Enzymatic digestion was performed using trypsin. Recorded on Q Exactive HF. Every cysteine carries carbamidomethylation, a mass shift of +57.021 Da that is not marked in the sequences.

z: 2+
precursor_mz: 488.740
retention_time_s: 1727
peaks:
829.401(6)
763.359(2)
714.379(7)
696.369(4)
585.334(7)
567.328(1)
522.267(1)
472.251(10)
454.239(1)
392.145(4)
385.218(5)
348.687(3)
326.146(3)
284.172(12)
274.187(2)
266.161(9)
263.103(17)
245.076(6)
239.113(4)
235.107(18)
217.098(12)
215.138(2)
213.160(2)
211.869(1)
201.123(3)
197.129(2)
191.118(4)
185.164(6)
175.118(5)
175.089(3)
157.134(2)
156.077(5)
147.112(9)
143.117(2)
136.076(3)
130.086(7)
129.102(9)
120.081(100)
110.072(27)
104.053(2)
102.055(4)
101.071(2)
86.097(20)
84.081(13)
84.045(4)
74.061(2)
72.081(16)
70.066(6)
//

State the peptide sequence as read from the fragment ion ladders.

The neutral mass of the precursor (m/z 488.740, 2+) is 975.465 Da.

y-ion series, C-terminus onward, starting at 19.018 (water plus a proton):
y1 147.112: +128.094 = K
y2 284.172: +137.060 = H
y3 385.218: +101.046 = T
y4 472.251: +87.033 = S
y5 585.334: +113.083 = L/I
y6 714.379: +129.045 = E
y7 829.401: +115.022 = D
End of the y ladder to MH+: 147.07 = F

b-ion ladder, read starting at the N-terminus, from a single proton (1.007):
b2 263.103: +262.096 = possibly D + F, or M + M (order not shown)
b3 392.145: +129.042 = E

The peptide matched here is FDELSTHK; its mass is calculated as 975.466 Da. Telling L from I takes more than these masses.

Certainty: 99%
Fragment annotation: 74.061 -> immonium T, 84.045 -> immonium E-H2O, 84.081 -> immonium K-NH3, 86.097 -> immonium L/I, 102.055 -> immonium E, 110.072 -> immonium H, 120.081 -> immonium F, 129.102 -> y1-H2O, 130.086 -> y1-NH3, 147.112 -> y1, 201.123 -> int LS, 235.107 -> a2, 239.113 -> int TH, 245.076 -> int DE, 263.103 -> b2, 266.161 -> y2-H2O, 284.172 -> y2, 326.146 -> int STH, 348.687 -> y6-H2O++, 385.218 -> y3, 392.145 -> b3, 454.239 -> y4-H2O, 472.251 -> y4, 567.328 -> y5-H2O, 585.334 -> y5, 696.369 -> y6-H2O, 714.379 -> y6, 829.401 -> y7